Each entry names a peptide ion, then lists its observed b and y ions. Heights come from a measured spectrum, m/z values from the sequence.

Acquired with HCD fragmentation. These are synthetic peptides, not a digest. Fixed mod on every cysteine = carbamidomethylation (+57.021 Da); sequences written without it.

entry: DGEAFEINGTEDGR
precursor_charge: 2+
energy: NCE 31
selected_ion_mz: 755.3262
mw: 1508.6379
mzs: [173.056,175.119,232.140,302.098,347.167,373.135,431.207,476.210,520.204,577.258,634.279,649.246,748.322,762.330,861.406,933.395,990.449,1137.517,1208.554]
intensities: [22.5,5.6,50.9,69.0,11.5,37.9,1.0,8.3,8.5,8.5,43.5,12.4,100.0,2.1,82.4,0.7,86.9,62.5,23.4]
label: ["b2","y1","y2","b3","y3","b4","y8^2+","y4","b5","y5","y6","b6","y7","b7","y8","b9","y9","y10","y11"]

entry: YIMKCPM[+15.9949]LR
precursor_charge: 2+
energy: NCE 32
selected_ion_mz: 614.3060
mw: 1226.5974
mzs: [175.119,277.155,288.203,408.195,410.712,476.232,532.291,532.774,536.290,692.322,696.321,820.417,951.457,1064.541]
intensities: [28.4,100.0,3.8,8.5,36.1,48.4,66.9,14.7,5.0,94.9,16.3,62.7,77.5,4.7]
label: ["y1","b2","y2","b3","y6^2+","y7^2+","y4","y8^2+","b4","y5","b5","y6","y7","y8"]

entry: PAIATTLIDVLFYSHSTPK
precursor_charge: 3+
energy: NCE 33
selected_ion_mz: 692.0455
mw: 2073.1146
mzs: [147.113,169.097,244.166,282.181,345.213,353.218,410.203,432.245,454.266,483.738,555.314,569.304,647.327,656.336,668.398,703.869,781.482,810.935,819.400,861.459,896.509,896.978,966.468,989.038,995.577,1079.552,1108.661,1178.620,1293.647,1406.731]
intensities: [6.8,100.0,35.2,38.8,9.6,22.0,6.9,7.7,12.0,17.7,15.3,18.6,6.3,32.4,29.8,7.4,12.1,5.6,60.6,8.8,51.9,10.2,98.2,6.3,11.4,55.4,5.4,20.5,48.1,24.2]
label: ["y1","b2","y2","b3","y3","b4","y7^2+","y4","b5","y8^2+","b6","y5","y11^2+","y6","b7","y12^2+","b8","y14^2+","y7","y15^2+","b9","y16^2+","y8","y18^2+","b10","y9","b11","y10","y11","y12"]

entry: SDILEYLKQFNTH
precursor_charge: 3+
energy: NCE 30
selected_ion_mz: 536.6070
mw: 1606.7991
mzs: [129.066,156.077,203.066,257.124,316.150,371.167,387.698,429.234,444.240,518.236,525.772,558.277,590.293,619.327,646.294,646.835,703.377,721.340,760.891,774.389,834.424,887.473,1050.537,1179.579,1292.663]
intensities: [0.3,71.8,58.6,20.3,30.2,12.4,12.8,2.8,9.3,23.0,40.5,3.1,55.7,7.4,24.5,100.0,41.4,1.7,12.6,43.1,0.8,19.6,16.1,10.2,1.6]
label: ["y2^2+","y1","b2","y2","b3","y3","y6^2+","b4","y7^2+","y4","y8^2+","b5","y9^2+","b10^2+","y5","y10^2+","y11^2+","b6","y12^2+","y6","b7","y7","y8","y9","y10"]

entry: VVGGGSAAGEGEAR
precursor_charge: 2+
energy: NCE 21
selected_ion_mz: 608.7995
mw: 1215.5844
mzs: [199.144,246.156,313.187,432.220,509.731,528.278,559.265,618.284,689.321,760.358,904.412,1018.455]
intensities: [48.4,8.2,9.1,13.3,81.8,11.9,40.9,44.7,33.4,21.6,15.9,100.0]
label: ["b2","y2","b4","y4","y12^2+","b7","y13^2+","y6","y7","y8","y10","y12"]

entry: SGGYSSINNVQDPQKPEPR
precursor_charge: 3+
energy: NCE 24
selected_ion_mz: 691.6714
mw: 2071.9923
mzs: [145.061,202.082,272.172,365.146,426.240,452.178,483.754,498.267,539.210,547.783,597.317,652.294,654.339,711.360,767.902,811.418,851.473,854.934,901.421,936.466,964.977,979.448,993.487,1094.559]
intensities: [5.3,9.9,12.4,11.8,9.9,7.8,4.0,6.8,2.0,7.7,6.9,2.9,9.1,47.9,26.6,44.3,7.1,100.0,1.8,8.7,8.7,1.6,2.2,2.2]
label: ["b2","b3","y2","b4","y7^2+","b5","y8^2+","y4","b6","y9^2+","y10^2+","b7","y11^2+","y12^2+","y13^2+","y14^2+","y7","y15^2+","b17^2+","y16^2+","y17^2+","b10","y18^2+","y9"]

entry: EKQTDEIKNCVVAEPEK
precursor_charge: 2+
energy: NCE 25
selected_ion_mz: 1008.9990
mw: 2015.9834
mzs: [373.208,386.203,502.251,573.288,602.278,731.321,816.401,822.898,880.430,935.946,944.478,972.500,1045.498,1173.593,1286.677,1345.642,1415.720,1444.710,1515.747,1631.795,1644.790]
intensities: [100.0,15.2,15.6,14.5,20.1,10.0,9.2,13.2,39.3,26.0,12.4,11.6,26.9,18.6,11.7,13.5,20.7,21.0,15.6,12.9,70.7]
label: ["y3","b3","y4","y5","b5","b6","y14^2+","b14^2+","y15^2+","b16^2+","y16^2+","b8","y9","y10","y11","b11","y12","b12","b13","y14","b14"]

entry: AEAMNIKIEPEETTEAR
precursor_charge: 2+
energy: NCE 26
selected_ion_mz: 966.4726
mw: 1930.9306
mzs: [175.119,201.087,246.156,272.124,403.165,517.208,577.294,630.292,651.830,706.337,708.372,758.387,765.394,830.914,866.433,871.471,932.432,1000.513,1061.475,1174.559,1226.609,1302.654,1355.651,1415.738,1529.781]
intensities: [7.4,2.3,15.6,14.8,6.3,17.1,8.4,50.3,10.5,7.1,8.0,10.3,19.9,10.1,61.9,51.9,100.0,53.7,85.7,69.0,2.1,62.0,2.9,9.0,5.2]
label: ["y1","b2","y2","b3","b4","b5","y5","b6","y11^2+","y6","y12^2+","b7","y13^2+","y14^2+","y15^2+","b8","y8","b9","y9","y10","b11","y11","b12","y12","y13"]

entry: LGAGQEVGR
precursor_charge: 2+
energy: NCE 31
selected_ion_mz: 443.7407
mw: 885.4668
mzs: [171.113,175.119,232.140,242.150,294.659,299.171,323.169,331.209,358.688,387.199,427.230,460.251,556.273,588.310,645.331,655.341,716.369,773.390]
intensities: [59.8,13.7,18.5,10.2,4.8,3.3,8.7,20.3,6.6,5.1,1.7,43.4,1.4,23.1,62.1,1.2,42.9,100.0]
label: ["b2","y1","y2","b3","y5^2+","b4","y6^2+","y3","y7^2+","y8^2+","b5","y4","b6","y5","y6","b7","y7","y8"]

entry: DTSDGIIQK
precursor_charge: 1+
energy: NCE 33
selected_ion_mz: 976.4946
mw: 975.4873
mzs: [147.113,217.082,275.171,304.114,388.255,419.141,476.162,501.340,558.361,589.246,702.330,760.420]
intensities: [11.8,16.4,53.0,10.6,83.3,13.8,100.0,14.5,38.9,65.2,12.4,15.6]
label: ["y1","b2","y2","b3","y3","b4","b5","y4","y5","b6","b7","y7"]

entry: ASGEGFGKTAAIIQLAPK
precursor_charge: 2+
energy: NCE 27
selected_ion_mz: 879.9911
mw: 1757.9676
mzs: [147.113,159.076,244.166,315.203,345.140,402.162,428.287,489.238,545.780,549.230,556.345,602.322,605.880,606.252,666.351,669.429,679.414,707.924,722.893,734.347,758.412,772.446,782.513,800.956,835.394,844.473,853.551,906.432,924.588,977.469,1025.635,1090.553,1153.730,1203.637,1210.752,1331.695,1357.820,1414.842,1444.779,1515.817]
intensities: [8.4,1.6,100.0,25.3,3.5,1.8,9.7,3.3,13.2,9.1,11.1,6.1,2.9,2.2,27.4,9.7,5.3,24.6,14.1,10.3,4.9,7.1,5.3,24.1,11.4,9.7,11.3,9.3,17.5,12.5,39.3,24.4,10.6,16.6,27.9,10.3,4.6,5.9,16.6,47.1]
label: ["y1","b2","y2","y3","b4","b5","y4","b11^2+","b12^2+","b6","y5","b13^2+","y12^2+","b7","b14^2+","y6","y13^2+","y14^2+","b15^2+","b8","b16^2+","y15^2+","y7","y16^2+","b9","y17^2+","y8","b10","y9","b11","y10","b12","y11","b13","y12","b14","y13","y14","b15","b16"]

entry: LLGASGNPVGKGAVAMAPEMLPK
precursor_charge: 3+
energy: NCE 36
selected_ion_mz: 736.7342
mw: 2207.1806
mzs: [147.113,227.175,244.166,284.197,357.250,488.290,714.385,785.423,916.463,927.484,987.500,1086.569,1214.627,1399.744]
intensities: [39.1,48.8,100.0,31.7,14.1,12.8,39.7,17.9,17.6,17.5,32.2,8.6,15.5,10.4]
label: ["y1","b2","y2","b3","y3","y4","y6","y7","y8","y19^2+","y9","y10","y12","y14"]

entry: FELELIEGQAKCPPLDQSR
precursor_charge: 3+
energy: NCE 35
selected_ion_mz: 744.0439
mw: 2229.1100
mzs: [175.119,262.151,277.118,390.202,390.210,406.717,505.237,519.245,550.779,618.321,632.329,650.327,678.838,715.373,743.359,799.901,812.426,856.443,874.456,920.961,920.965,972.457,977.507,1100.552,1171.589,1356.669,1485.711]
intensities: [30.7,2.6,85.5,51.2,51.2,13.7,6.8,15.2,3.0,5.1,4.4,3.9,12.8,20.7,16.9,14.7,100.0,22.5,5.0,12.7,12.7,43.5,20.0,15.8,13.4,10.2,6.7]
label: ["y1","y2","b2","b3","y3","y7^2+","y4","b4","y9^2+","y5","b5","y11^2+","y12^2+","y6","y13^2+","y14^2+","y7","y15^2+","b7","b16^2+","y16^2+","y8","y17^2+","y9","y10","y12","y13"]

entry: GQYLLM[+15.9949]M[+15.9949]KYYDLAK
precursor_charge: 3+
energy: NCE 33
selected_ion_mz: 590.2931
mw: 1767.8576
mzs: [147.113,186.087,218.150,331.234,349.151,446.261,450.745,524.263,597.780,609.324,654.322,710.864,772.388,792.396,900.483,1047.518,1194.553,1307.637]
intensities: [49.1,100.0,29.6,28.3,14.1,14.1,2.7,6.1,24.0,16.1,67.5,28.4,22.0,33.0,17.3,11.6,4.5,4.6]
label: ["y1","b2","y2","y3","b3","y4","y7^2+","y8^2+","y9^2+","y5","y10^2+","y11^2+","y6","y12^2+","y7","y8","y9","y10"]